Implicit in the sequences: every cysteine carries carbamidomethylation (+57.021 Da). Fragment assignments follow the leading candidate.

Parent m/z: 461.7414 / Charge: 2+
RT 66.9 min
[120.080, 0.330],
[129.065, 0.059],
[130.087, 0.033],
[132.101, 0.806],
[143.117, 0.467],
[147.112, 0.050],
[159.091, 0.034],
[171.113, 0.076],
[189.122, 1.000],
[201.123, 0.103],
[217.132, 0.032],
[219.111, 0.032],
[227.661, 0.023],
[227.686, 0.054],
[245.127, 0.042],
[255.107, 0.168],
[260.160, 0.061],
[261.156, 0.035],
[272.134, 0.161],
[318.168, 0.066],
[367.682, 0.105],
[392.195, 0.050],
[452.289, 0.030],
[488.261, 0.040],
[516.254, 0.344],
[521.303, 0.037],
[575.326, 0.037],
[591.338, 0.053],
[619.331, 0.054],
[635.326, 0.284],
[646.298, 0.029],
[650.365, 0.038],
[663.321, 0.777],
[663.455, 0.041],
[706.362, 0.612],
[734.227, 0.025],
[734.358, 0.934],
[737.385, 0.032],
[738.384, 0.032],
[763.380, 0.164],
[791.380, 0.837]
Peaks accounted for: 120.08 is immonium F, 129.07 is internal-AG, 132.10 is y1, 171.11 is y2-H2O, 189.12 is y2, 217.13 is internal-PF-CO, 219.11 is internal-FA, 245.13 is internal-PF, 255.11 is b2-NH3, 260.16 is y3, 272.13 is b2, 367.68 is b6^2, 392.20 is internal-PFF, 488.26 is a4, 516.25 is b4, 635.33 is a5, 646.30 is b5-NH3, 663.32 is b5, 706.36 is a6, 734.36 is b6, 763.38 is a7, 791.38 is b7
Hits:
#1 DRPFFAGL	confident, 99%
Modified residues: none | Elemental formula: C44H63N11O11 | Theoretical neutral mass: 921.4709 Da | Error: -2.8 ppm | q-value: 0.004 | Neutral mass: 921.468 Da

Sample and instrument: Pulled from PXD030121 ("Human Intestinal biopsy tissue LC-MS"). This one is from Homo sapiens. Enzyme used for proteolysis: trypsin. The mass spectrometer used was Orbitrap Exploris 480, with HCD as the fragmentation method.